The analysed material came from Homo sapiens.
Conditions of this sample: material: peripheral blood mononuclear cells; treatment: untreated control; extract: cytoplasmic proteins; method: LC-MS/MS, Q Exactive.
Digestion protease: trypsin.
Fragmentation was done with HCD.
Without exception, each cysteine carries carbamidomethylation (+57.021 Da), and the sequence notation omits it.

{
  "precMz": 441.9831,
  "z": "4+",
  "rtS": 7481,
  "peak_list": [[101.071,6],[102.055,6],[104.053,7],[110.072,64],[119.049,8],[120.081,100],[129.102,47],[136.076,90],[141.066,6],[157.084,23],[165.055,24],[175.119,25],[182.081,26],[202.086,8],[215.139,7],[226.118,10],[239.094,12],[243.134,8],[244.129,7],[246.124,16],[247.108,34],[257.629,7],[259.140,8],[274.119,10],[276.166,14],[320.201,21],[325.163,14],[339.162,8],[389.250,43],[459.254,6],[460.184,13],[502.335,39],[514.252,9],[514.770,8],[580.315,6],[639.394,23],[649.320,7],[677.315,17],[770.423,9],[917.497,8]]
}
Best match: QYADKLEFMHILTR (0.99)
Modified residues: none | Elemental formula: C80H125N21O22S | Share of listed intensity explained: 65% | Protein: Caspase-3 (CASP3, P42574) | Protein's organism: Homo sapiens | Order taken from the database: Q1-K5, L6-E7, F8-M9
Interpreted peaks: y1 = 175.119, y2 = 276.166, y3 = 389.250, y4 = 502.335, y5 = 639.394, y5 2+ = 320.201, y7 = 917.497, y7 2+ = 459.254, y9 2+ = 580.315, y2-NH3 = 259.140, y8-H2O 2+ = 514.770, b2-H2O = 274.119, b4-H2O = 460.184, a1 = 101.071, int LT = 215.139, int LE = 243.134, int DK = 244.129, immonium E = 102.055, immonium M = 104.053, immonium H = 110.072, immonium F = 120.081, immonium Y = 136.076